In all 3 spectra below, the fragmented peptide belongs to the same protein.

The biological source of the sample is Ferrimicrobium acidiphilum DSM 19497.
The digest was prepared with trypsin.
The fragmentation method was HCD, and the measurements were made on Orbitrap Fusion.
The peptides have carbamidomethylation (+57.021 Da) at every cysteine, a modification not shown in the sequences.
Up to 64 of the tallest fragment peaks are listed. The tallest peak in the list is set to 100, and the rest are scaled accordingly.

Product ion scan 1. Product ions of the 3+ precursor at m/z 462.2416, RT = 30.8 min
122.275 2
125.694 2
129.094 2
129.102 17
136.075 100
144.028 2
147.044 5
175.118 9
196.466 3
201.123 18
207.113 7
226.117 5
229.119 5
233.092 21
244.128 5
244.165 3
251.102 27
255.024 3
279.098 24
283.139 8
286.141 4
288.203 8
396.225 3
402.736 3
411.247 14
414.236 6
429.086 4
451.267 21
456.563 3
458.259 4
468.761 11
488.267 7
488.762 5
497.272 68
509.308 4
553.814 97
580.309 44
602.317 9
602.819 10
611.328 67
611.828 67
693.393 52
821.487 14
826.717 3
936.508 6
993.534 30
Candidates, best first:
* YDIGDKLEYLR | very high, 99%
Annotated peaks:
122.275 2 unknown
125.694 2 unknown
129.094 2 unknown
129.102 17 unknown
136.075 100 Imm-Y
144.028 2 unknown
147.044 5 unknown
175.118 9 y1
196.466 3 unknown
201.123 18 DI-CO internal
207.113 7 unknown
226.117 5 unknown
229.119 5 DI internal
233.092 21 unknown
244.128 5 DK internal
244.165 3 unknown
251.102 27 a2
255.024 3 unknown
279.098 24 b2
283.139 8 unknown
286.141 4 DIG internal
288.203 8 y2
396.225 3 unknown
402.736 3 y6-NH3++
411.247 14 y6++
414.236 6 IGDK internal
429.086 4 unknown
451.267 21 y3
456.563 3 precursor-NH3+++
458.259 4 unknown
468.761 11 y7++
488.267 7 y8-H2O++
488.762 5 y8-NH3++
497.272 68 y8++
509.308 4 unknown
553.814 97 y9++
580.309 44 y4
602.317 9 y10-H2O++
602.819 10 y10-NH3++
611.328 67 y10++
611.828 67 y10++ isotope
693.393 52 y5
821.487 14 y6
826.717 3 unknown
936.508 6 y7
993.534 30 y8

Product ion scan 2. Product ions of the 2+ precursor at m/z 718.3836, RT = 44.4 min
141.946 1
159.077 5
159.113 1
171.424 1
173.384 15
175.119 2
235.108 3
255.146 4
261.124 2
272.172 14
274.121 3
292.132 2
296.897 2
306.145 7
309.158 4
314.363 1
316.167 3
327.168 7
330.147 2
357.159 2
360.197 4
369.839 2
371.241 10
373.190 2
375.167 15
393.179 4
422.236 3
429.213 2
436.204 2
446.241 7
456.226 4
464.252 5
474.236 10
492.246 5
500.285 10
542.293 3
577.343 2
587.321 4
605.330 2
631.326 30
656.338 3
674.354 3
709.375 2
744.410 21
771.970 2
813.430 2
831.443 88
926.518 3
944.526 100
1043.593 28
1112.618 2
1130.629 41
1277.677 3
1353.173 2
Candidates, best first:
* TGFSVLSLMEVPR | very high, 99%
Annotated peaks:
141.946 1 unknown
159.077 5 b2
159.113 1 unknown
171.424 1 unknown
173.384 15 unknown
175.119 2 y1
235.108 3 FS internal
255.146 4 y2-NH3
261.124 2 unknown
272.172 14 y2
274.121 3 GFS-H2O internal
292.132 2 GFS internal
296.897 2 unknown
306.145 7 b3
309.158 4 unknown
314.363 1 unknown
316.167 3 unknown
327.168 7 unknown
330.147 2 unknown
357.159 2 unknown
360.197 4 unknown
369.839 2 unknown
371.241 10 y3
373.190 2 unknown
375.167 15 b4-H2O
393.179 4 b4
422.236 3 unknown
429.213 2 unknown
436.204 2 unknown
446.241 7 unknown
456.226 4 unknown
464.252 5 y8-NH3++
474.236 10 b5-H2O
492.246 5 b5
500.285 10 y4
542.293 3 unknown
577.343 2 unknown
587.321 4 b6-H2O
605.330 2 b6
631.326 30 y5
656.338 3 unknown
674.354 3 b7-H2O
709.375 2 precursor-H2O++
744.410 21 y6
771.970 2 unknown
813.430 2 y7-H2O
831.443 88 y7
926.518 3 y8-H2O
944.526 100 y8
1043.593 28 y9
1112.618 2 y10-H2O
1130.629 41 y10
1277.677 3 unknown
1353.173 2 unknown

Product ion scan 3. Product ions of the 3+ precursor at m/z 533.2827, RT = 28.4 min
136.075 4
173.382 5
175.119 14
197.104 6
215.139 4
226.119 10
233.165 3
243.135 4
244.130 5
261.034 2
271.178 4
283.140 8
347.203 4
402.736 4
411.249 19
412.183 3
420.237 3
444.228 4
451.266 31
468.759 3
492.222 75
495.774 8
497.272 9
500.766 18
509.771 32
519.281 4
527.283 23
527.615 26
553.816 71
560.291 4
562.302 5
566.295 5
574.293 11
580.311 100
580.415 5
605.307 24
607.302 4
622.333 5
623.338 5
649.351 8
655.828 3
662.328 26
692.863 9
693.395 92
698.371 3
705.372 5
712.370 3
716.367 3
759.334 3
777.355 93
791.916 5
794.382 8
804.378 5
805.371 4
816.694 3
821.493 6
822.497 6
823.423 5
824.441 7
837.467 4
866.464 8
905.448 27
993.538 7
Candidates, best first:
* GRYDIGDKLEYLR | very high, 99%
Annotated peaks:
136.075 4 Imm-Y
173.382 5 unknown
175.119 14 y1
197.104 6 b2-NH3
215.139 4 LE-CO internal
226.119 10 unknown
233.165 3 unknown
243.135 4 LE internal
244.130 5 DK internal
261.034 2 unknown
271.178 4 y2-NH3
283.140 8 unknown
347.203 4 y5++
402.736 4 y6-NH3++
411.249 19 y6++
412.183 3 unknown
420.237 3 unknown
444.228 4 b8-H2O++
451.266 31 y3
468.759 3 y7++
492.222 75 b4
495.774 8 unknown
497.272 9 y8++
500.766 18 b9-H2O++
509.771 32 b9++
519.281 4 LEYL internal
527.283 23 precursor-H2O+++
527.615 26 precursor-H2O+++ isotope
553.816 71 y9++
560.291 4 unknown
562.302 5 y4-H2O
566.295 5 unknown
574.293 11 b10++
580.311 100 y4
580.415 5 unknown
605.307 24 b5
607.302 4 unknown
622.333 5 unknown
623.338 5 unknown
649.351 8 unknown
655.828 3 b11++
662.328 26 b6
692.863 9 y11++
693.395 92 y5
698.371 3 unknown
705.372 5 unknown
712.370 3 b12++
716.367 3 unknown
759.334 3 unknown
777.355 93 b7
791.916 5 unknown
794.382 8 unknown
804.378 5 unknown
805.371 4 unknown
816.694 3 unknown
821.493 6 y6
822.497 6 y6 isotope
823.423 5 unknown
824.441 7 unknown
837.467 4 unknown
866.464 8 unknown
905.448 27 b8
993.538 7 y8

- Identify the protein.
  UTP--glucose-1-phosphate uridylyltransferase (gtaB, A0A0D8FWZ8).

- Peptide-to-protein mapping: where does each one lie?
  TGFSVLSLMEVPR (152-164), GRYDIGDKLEYLR (251-263), YDIGDKLEYLR (253-263).

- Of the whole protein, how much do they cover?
  9% of the sequence (26 out of 294 residues).